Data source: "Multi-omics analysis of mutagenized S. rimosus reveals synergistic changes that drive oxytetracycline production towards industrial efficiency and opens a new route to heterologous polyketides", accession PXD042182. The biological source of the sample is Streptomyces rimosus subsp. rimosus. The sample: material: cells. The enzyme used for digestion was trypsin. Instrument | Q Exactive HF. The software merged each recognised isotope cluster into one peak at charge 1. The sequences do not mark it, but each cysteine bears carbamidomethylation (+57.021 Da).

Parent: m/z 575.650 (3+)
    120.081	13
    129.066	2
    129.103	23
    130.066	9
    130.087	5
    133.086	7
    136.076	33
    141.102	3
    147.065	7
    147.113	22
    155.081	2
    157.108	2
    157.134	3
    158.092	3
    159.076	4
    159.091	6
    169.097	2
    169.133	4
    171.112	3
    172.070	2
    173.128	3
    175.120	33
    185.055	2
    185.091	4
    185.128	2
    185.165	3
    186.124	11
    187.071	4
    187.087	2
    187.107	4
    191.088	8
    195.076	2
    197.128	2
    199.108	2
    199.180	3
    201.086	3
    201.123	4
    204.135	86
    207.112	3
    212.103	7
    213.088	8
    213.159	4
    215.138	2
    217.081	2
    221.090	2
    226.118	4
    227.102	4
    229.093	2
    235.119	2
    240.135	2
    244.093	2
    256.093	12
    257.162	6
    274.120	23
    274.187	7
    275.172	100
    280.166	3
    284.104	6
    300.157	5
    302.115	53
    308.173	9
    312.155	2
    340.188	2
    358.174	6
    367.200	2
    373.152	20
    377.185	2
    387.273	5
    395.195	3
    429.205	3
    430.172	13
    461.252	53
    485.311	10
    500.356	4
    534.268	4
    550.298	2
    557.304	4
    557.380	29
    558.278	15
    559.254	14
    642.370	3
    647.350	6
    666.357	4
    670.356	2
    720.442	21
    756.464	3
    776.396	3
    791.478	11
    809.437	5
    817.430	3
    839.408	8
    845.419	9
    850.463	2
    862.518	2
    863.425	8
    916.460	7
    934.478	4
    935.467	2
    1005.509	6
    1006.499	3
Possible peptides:
1. AVHPELESAAYGLLVR 99%
Modifications: none | Theoretical neutral mass: 1723.9257 Da | Bond coverage: 13 of 15 | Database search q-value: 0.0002 | Protein: MarR family protein (SRIMR7_12880, A0ABY3Z0G8) | Species: Streptomyces rimosus | Observed mass: 1723.928 Da
Peak annotations:
175.120,y1
274.187,y2
387.273,y3
500.356,y4
557.380,y5
720.442,y6
791.478,y7
862.518,y8
171.112,b2
308.173,b3
534.268,b5
647.350,b6
776.396,b7
863.425,b8
1005.509,b10
157.108,y1-H2O
158.092,y1-NH3
257.162,y2-NH3
845.419,b8-H2O
916.460,b9-H2O
340.188,int PEL
136.076,imm(Y)